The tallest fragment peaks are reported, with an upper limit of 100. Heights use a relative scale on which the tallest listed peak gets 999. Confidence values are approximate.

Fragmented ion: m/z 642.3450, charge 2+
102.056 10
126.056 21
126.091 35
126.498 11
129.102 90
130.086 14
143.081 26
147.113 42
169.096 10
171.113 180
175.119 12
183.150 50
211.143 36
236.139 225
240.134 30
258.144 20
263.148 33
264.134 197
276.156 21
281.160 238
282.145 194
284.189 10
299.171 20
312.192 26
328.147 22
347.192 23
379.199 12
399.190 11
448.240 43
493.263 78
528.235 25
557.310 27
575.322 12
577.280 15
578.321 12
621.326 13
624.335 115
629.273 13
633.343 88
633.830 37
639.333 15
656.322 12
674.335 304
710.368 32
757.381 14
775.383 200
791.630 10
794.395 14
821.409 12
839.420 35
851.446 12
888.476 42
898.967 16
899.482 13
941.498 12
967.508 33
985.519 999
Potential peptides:
* (+42.01)-QKPITPETAEK	98%
Precursor mass error: -1.1 ppm
Matched intensity: 69%
Species: Homo sapiens
Observed mass: 1282.675 Da
Order not fixed by the main ion series: P3-I4
Annotation: 147.113 = y1; 276.156 = y2; 347.192 = y3; 448.240 = y4; 577.280 = y5; 674.335 = y6; 775.383 = y7; 985.519 = y9; 493.263 = y9++; 557.310 = y10++; 299.171 = b2; 129.102 = y1-H2O; 130.086 = y1-NH3; 258.144 = y2-H2O; 656.322 = y6-H2O; 967.508 = y9-H2O; 281.160 = b2-H2O; 282.145 = b2-NH3; 379.199 = b3-NH3; 143.081 = a1; 633.343 = parent-H2O++; 633.830 = parent-NH3++; 183.150 = internal PI-CO; 211.143 = internal PI; 312.192 = internal PIT; 399.190 = internal PETA; 639.333 = internal PITPET; 102.056 = immonium E

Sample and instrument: Source species: Homo sapiens. The digestion used trypsin. For these spectra the fragmentation method was HCD.